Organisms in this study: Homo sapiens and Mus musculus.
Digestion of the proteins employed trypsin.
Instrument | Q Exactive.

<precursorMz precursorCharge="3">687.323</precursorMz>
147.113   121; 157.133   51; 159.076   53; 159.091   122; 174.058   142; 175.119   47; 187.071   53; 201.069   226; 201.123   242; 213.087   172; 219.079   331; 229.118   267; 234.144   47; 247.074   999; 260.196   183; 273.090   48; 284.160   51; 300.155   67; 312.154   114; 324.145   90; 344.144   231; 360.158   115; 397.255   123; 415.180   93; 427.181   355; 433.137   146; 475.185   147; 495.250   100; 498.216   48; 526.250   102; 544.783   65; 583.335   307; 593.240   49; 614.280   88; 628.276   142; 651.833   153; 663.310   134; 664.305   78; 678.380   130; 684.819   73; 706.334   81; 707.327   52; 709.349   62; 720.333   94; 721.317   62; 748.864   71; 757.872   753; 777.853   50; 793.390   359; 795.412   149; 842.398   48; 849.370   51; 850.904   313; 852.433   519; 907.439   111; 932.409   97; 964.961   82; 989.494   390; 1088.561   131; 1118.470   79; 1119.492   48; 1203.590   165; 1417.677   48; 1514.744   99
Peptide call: MDIDAPDVDVHGPDWHLK
Estimated probability: 0.99
Modified residues: none
Elemental formula: C91H134N24O29S
Explained intensity: 80%
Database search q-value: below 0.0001
Species: Homo sapiens
Residues whose order the peaks leave open: P13-D14
Assigned peaks:
m/z 147.113: y1
m/z 260.196: y2
m/z 397.255: y3
m/z 583.335: y4
m/z 795.412: y6
m/z 852.433: y7
m/z 989.494: y8
m/z 495.250: y8++
m/z 1088.561: y9
m/z 544.783: y9++
m/z 1203.590: y10
m/z 651.833: y11++
m/z 1417.677: y12
m/z 709.349: y12++
m/z 1514.744: y13
m/z 757.872: y13++
m/z 793.390: y14++
m/z 850.904: y15++
m/z 907.439: y16++
m/z 964.961: y17++
m/z 247.074: b2
m/z 360.158: b3
m/z 475.185: b4
m/z 748.864: y13-H2O++
m/z 842.398: y15-NH3++
m/z 219.079: a2
m/z 159.076: internal DA-CO
m/z 187.071: internal DA
m/z 201.123: internal DI-CO
m/z 213.087: internal PD
m/z 229.118: internal DI
m/z 300.155: internal IDA
m/z 312.154: internal PDV
m/z 324.145: internal WH
m/z 344.144: internal DID
m/z 415.180: internal DIDA
m/z 427.181: internal PDVD
m/z 526.250: internal PDVDV
m/z 663.310: internal PDVDVH
m/z 159.091: imm. W